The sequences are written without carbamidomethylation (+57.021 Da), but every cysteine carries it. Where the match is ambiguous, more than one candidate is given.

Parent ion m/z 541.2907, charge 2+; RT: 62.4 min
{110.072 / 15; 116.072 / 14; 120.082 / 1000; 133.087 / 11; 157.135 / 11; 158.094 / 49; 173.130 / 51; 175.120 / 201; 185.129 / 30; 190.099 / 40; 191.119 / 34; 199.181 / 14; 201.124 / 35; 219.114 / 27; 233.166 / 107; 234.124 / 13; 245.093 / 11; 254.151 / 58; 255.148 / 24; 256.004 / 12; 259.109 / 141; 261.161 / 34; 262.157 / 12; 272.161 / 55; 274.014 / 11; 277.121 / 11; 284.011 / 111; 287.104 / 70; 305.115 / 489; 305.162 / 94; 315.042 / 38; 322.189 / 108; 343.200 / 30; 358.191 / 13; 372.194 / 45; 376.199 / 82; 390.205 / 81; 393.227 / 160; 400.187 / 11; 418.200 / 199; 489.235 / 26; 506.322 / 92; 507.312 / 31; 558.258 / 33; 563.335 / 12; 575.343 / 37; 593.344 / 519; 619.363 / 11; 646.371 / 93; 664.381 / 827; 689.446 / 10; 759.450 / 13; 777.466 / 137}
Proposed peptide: [Acetyl]-DFLASLAFR
Probability correct: 99%
Modifications: acetylation on the N-terminus
Error: +6.0 ppm
Intensity explained: 87%
Measured neutral mass: 1080.567 Da
Identified fragments: 120.082 F immonium, 157.135 int. LA-28, 158.094 y1-17, 173.130 int. SL-28, 175.120 y1, 185.129 int. LA, 191.119 int. AF-28, 201.124 int. SL, 219.114 int. AF, 233.166 int. FL-28, 254.151 int. LAS-18, 261.161 int. FL, 272.161 int. LAS, 277.121 a2, 287.104 b2-18, 305.115 b2, 305.162 y2-17, 322.189 y2, 343.200 int. ASLA, 376.199 y3-17, 390.205 a3, 393.227 y3, 400.187 b3-18, 418.200 b3, 489.235 b4, 558.258 b5-18, 593.344 y5, 646.371 y6-18, 664.381 y6, 759.450 y7-18, 777.466 y7

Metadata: Source species: Homo sapiens. The peptides come from proteins digested with trypsin. Ions fragmented via HCD.